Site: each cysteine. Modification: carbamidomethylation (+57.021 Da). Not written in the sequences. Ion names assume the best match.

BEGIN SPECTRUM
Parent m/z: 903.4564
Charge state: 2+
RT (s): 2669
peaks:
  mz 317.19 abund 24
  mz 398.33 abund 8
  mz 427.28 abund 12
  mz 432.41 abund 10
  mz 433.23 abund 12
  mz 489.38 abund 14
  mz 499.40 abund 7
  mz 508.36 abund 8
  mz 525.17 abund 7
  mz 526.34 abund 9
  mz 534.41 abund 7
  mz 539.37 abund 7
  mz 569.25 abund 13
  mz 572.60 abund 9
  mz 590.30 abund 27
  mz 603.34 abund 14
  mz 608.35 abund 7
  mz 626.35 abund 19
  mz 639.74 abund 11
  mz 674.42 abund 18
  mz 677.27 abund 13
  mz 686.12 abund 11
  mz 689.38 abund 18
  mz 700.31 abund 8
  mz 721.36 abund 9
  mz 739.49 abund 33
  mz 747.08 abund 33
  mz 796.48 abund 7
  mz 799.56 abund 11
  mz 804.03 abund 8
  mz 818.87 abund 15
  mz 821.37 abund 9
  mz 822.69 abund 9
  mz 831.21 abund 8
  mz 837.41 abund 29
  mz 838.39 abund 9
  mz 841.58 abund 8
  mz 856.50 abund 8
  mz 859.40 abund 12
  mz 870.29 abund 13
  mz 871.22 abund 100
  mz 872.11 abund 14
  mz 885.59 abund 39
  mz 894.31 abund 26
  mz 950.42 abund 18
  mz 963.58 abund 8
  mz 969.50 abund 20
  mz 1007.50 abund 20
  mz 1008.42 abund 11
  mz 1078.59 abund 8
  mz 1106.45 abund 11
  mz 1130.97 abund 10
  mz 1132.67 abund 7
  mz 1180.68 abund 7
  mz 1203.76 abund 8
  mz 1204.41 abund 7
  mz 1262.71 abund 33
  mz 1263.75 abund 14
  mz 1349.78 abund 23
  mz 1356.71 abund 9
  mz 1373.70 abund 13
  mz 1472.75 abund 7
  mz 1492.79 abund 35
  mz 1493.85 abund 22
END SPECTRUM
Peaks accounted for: {"y3 +EER": 433.23, "y5 +GI": 603.34, "y6 +A": 674.42, "y7 +Y": 837.41, "y8 +I": 950.42, "y9 +Q": 1078.59, "y11 +PS": 1262.71, "y12 +S": 1349.78, "y13^2 +Q": 739.49, "y15^2 +TG": 818.87, "b9": 856.50, "b10 +I": 969.50, "b11 +Y": 1132.67, "b12 +A": 1203.76, "b14 +GI": 1373.70, "b6-H2O": 526.34, "b14-NH3": 1356.71, "a8": 700.31, "precursor-H2O^2": 894.31, "y11 13C": 1263.75}
Match: AVTGQSPSQIYAGIEER [99%]
Mods: none
Elemental formula: C77H124N22O28
Precursor error: +1.5 ppm
Bond coverage: 10 of 16
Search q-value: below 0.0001
Measured neutral mass: 1804.898 Da

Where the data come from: The sample was taken from Cutibacterium granulosum DSM 20700. Digestion: trypsin. The peptide ions were fragmented by CID; the mass spectrometer was Orbitrap Fusion Lumos. MS2 resolution: low (0.5 m/z tolerance).